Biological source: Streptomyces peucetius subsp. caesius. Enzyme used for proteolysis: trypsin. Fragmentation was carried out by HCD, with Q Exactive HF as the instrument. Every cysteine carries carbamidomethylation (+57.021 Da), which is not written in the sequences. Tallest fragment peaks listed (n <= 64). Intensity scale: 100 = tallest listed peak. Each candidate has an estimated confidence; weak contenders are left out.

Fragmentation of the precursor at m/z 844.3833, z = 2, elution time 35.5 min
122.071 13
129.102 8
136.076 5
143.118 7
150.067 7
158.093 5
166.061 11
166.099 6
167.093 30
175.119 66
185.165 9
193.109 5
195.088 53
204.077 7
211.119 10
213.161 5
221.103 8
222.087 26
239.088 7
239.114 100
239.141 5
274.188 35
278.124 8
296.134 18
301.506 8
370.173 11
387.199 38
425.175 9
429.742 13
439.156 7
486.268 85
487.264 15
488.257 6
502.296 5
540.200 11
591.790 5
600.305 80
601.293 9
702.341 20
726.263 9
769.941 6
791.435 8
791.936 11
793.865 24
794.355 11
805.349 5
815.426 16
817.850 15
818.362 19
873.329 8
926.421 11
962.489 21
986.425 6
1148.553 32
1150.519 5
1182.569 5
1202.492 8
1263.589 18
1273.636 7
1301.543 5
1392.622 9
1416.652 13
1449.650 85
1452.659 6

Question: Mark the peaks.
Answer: b2 at 239.114 | y4 at 486.268 | y13 at 1449.650 | y1 at 175.119 | HG internal at 195.088 | y3 at 387.199 | y10 at 1148.553 | HG-CO internal at 167.093 | y14^2 at 793.865 | y8 at 962.489 | y6 at 702.341 | b3 at 296.134 | y11 at 1263.589 | y7 at 815.426 | b5 at 540.200 | y3-NH3 at 370.173 | a2 at 211.119 | b4 at 425.175 | y5 at 601.293 | b7 at 726.263 | y12 at 1392.622 | b11 at 1202.492 | b2-H2O at 221.103 | b3-H2O at 278.124 | b8 at 873.329 | HGED internal at 439.156 | b9 at 986.425 | y1-NH3 at 158.093 | b12 at 1301.543

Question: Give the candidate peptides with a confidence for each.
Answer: THGEDGEFITDVPDR
Certainty: almost certain, 99%